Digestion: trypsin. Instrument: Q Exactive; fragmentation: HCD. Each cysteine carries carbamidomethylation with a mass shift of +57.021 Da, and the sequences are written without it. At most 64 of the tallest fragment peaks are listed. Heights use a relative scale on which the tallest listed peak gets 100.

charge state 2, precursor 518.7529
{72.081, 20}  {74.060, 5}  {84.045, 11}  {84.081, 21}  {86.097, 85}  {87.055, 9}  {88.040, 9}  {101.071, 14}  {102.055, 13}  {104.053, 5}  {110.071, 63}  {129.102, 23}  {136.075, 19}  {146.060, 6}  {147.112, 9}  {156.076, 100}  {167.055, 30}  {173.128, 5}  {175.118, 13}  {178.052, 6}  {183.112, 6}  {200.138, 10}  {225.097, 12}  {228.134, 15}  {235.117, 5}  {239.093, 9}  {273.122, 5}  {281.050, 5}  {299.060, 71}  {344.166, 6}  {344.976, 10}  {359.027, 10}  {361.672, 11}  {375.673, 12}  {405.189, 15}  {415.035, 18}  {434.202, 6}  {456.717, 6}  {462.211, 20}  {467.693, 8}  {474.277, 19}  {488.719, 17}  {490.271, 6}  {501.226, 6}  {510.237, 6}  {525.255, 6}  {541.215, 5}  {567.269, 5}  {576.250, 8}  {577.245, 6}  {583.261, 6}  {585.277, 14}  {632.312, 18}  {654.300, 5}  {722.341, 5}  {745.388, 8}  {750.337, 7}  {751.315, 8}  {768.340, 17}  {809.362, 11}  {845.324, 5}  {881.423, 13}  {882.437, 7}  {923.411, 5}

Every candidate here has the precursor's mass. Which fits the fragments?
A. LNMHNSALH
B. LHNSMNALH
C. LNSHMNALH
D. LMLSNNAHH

C, that is, LNSHMNALH. In terms of matched b and y ions, the counts are 8 for A, 7 for B, 12 for C and 4 for D.

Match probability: 0.99
Peak annotations: y1 at 156.076, imm. L/I at 86.097, imm. H at 110.071, y8(2+) at 462.211, b7 at 768.340, b2 at 228.134, y7(2+) at 405.189, y5 at 585.277, b8 at 881.423, internal-SH at 225.097, b7-18(2+) at 375.673, y6(2+) at 361.672, y7 at 809.362, a2 at 200.138, imm. N at 87.055, b7-17 at 751.315, b7-18 at 750.337, precursor-17(2+) at 510.237, b5 at 583.261, imm. M at 104.053, y6 at 722.341, y8 at 923.411